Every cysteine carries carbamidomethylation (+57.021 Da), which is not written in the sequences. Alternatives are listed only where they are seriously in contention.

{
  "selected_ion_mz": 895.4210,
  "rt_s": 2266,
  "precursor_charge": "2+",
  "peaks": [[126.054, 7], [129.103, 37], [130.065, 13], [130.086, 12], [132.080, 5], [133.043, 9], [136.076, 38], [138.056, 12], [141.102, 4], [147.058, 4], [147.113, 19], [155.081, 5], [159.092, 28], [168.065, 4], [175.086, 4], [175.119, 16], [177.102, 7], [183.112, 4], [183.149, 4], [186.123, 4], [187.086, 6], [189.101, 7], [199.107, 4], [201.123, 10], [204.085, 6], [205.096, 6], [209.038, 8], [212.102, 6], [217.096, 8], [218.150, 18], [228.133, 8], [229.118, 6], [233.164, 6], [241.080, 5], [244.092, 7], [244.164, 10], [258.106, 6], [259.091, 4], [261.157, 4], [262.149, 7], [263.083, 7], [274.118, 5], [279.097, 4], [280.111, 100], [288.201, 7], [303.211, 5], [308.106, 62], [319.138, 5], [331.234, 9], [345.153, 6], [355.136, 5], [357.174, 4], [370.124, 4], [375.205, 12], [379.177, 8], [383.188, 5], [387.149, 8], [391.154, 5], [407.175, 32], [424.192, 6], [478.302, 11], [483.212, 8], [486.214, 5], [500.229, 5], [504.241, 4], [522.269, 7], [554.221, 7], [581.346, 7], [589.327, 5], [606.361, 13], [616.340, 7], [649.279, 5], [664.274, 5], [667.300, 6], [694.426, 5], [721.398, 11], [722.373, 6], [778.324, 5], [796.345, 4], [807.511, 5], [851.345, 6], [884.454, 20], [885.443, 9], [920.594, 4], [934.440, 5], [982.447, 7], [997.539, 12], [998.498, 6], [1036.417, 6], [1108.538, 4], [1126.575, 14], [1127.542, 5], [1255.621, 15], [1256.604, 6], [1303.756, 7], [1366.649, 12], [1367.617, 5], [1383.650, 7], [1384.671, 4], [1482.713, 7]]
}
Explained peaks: {"y1 +K": 147.113, "y2 +A": 218.150, "y3 +I": 331.234, "y4 +F": 478.302, "y5 +Q": 606.361, "y7 +YD": 884.454, "y8 +I": 997.539, "y9 +E": 1126.575, "y10 +E": 1255.621, "b2 +CF": 308.106, "b3 +V": 407.175, "b5 +QE": 664.274, "y1-H2O": 129.103, "y1-NH3": 130.086, "y2-NH3": 201.123, "y11-NH3": 1366.649, "a1": 133.043, "a2": 280.111, "a3": 379.177, "VQ internal": 228.133, "FI-CO internal": 233.164, "EE-H2O internal": 241.080, "DQ internal": 244.092, "QE internal": 258.106, "EE internal": 259.091, "FI internal": 261.157, "YD internal": 279.097, "VQE internal": 357.174, "FVQ internal": 375.205, "QEE internal": 387.149, "YDQF internal": 554.221, "imm. Y": 136.076}
Candidate peptides:
- CFVQEEIYDQFIAK: 90%
Modified residues: only the fixed ones; Molecular formula: C82H120N18O25S; Theoretical neutral mass: 1788.8393 Da; Precursor mass error: -6.6 ppm; Backbone bonds with an ion: 11 of 13; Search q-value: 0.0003; Measured neutral mass: 1788.827 Da; Order taken from the database: C1-F2, Y8-D9

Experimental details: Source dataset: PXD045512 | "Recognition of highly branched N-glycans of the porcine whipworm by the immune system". In terms of species, the sample is from Trichuris suis. The protease used was trypsin. Which instrument? Q Exactive.